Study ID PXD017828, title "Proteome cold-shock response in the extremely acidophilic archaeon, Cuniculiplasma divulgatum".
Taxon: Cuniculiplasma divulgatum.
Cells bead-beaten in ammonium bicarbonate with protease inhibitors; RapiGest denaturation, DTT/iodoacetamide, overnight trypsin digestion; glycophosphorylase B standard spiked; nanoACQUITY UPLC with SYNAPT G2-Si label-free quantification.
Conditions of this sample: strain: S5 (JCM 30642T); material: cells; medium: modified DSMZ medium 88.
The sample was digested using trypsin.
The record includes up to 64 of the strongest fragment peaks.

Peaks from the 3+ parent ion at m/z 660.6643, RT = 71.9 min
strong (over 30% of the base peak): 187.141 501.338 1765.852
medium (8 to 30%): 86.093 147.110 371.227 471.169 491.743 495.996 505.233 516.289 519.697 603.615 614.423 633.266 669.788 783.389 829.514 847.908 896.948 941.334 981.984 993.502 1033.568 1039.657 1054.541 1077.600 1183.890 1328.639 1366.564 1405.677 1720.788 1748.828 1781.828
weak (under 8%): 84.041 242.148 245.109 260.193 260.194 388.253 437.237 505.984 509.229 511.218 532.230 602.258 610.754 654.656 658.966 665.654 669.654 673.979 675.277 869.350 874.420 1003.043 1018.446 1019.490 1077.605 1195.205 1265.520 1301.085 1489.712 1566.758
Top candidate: TLAENAGMDPINTLIQLK + a calcium ion in place of two protons (+37.947 Da) (site open)
P(correct): 90%
Organism: Cuniculiplasma divulgatum; Neutral mass: 1978.971 Da
Annotation: 147.110 is y1; 260.194 is y2; 388.253 is y3; 501.338 is y4; 614.423 is y5; 829.514 is y7; 1039.657 is y9; 783.389 is y14^2+; 847.908 is y15^2+; 1765.852 is y16; 941.334 is b9; 1265.520 is b12; 1366.564 is b13; 1720.788 is b16; 371.227 is y3-NH3; 1748.828 is y16-NH3; 874.420 is y16-H2O^2+; 187.141 is a2; 654.656 is precursor-H2O^3+; 242.148 is int IQ